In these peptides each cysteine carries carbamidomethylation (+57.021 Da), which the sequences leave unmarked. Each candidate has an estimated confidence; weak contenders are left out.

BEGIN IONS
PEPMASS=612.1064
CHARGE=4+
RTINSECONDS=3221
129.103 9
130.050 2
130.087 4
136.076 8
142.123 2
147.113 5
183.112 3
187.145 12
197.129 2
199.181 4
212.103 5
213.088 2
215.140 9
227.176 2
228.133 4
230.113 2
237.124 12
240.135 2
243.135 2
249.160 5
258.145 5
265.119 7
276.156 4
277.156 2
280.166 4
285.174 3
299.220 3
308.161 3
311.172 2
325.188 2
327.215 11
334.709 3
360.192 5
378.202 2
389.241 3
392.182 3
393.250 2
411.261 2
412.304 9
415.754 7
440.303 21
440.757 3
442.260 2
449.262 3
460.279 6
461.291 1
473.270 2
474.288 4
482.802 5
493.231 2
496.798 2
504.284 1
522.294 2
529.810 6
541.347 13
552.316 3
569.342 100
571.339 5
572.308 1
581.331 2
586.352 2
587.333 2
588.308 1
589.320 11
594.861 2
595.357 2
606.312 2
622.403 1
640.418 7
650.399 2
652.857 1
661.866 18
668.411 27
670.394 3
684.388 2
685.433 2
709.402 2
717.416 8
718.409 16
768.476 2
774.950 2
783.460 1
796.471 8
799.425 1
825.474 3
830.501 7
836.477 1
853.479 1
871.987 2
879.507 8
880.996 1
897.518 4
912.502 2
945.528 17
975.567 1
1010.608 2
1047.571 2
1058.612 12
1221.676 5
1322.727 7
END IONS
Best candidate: RAVIEVQTLITYIDLKEALEK
Confidence: almost certain, 99%
Modified residues: none | Formula: C111H189N27O34 | Theoretical neutral mass: 2444.3890 Da | Mass error: +3.1 ppm | Share of listed intensity explained: 86% | Protein match: BAG family molecular chaperone regulator 5 (BAG5, Q9UL15) | Organism: Homo sapiens | Observed mass: 2444.396 Da | Residues whose order the peaks leave open: R1-V3
Marked peaks: y1 = 147.113 | y2 = 276.156 | y3 = 389.241 | y4 = 460.279 | y5 = 589.320 | y6 = 717.416 | y7 = 830.501 | y7++ = 415.754 | y8 = 945.528 | y8++ = 473.270 | y9 = 1058.612 | y9++ = 529.810 | y10 = 1221.676 | y11 = 1322.727 | y11++ = 661.866 | y12++ = 718.409 | y13++ = 774.950 | y14++ = 825.474 | b3 = 327.215 | b4 = 440.303 | b5 = 569.342 | b5++ = 285.174 | b6 = 668.411 | b6++ = 334.709 | b7 = 796.471 | b8 = 897.518 | b8++ = 449.262 | b9 = 1010.608 | y1-H2O = 129.103 | y1-NH3 = 130.087 | y2-H2O = 258.145 | y11-H2O++ = 652.857 | y12-H2O++ = 709.402 | y15-NH3++ = 880.996 | b5-NH3 = 552.316 | b6-H2O = 650.399 | b8-H2O = 879.507 | b9-H2O++ = 496.798 | a3 = 299.220 | a4 = 412.304 | a5 = 541.347 | a6 = 640.418 | a7 = 768.476 | internal TL-CO = 187.145 | internal TL-H2O = 197.129 | internal LI-CO = 199.181 | internal QT-H2O = 212.103 | internal TL = 215.140 | internal LI = 227.176 | internal VQ = 228.133 | internal QT = 230.113 | internal TY-CO = 237.124 | internal IE = 243.135 | internal YI-CO = 249.160 | internal TY = 265.119 | internal YI = 277.156 | internal ITY-H2O = 360.192 | internal ITY = 378.202 | internal YID = 392.182 | internal TYID = 493.231 | Imm-Y = 136.076

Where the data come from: The sample under study is from Homo sapiens. Proteolysis was carried out with trypsin. The experiment used HCD for fragmentation.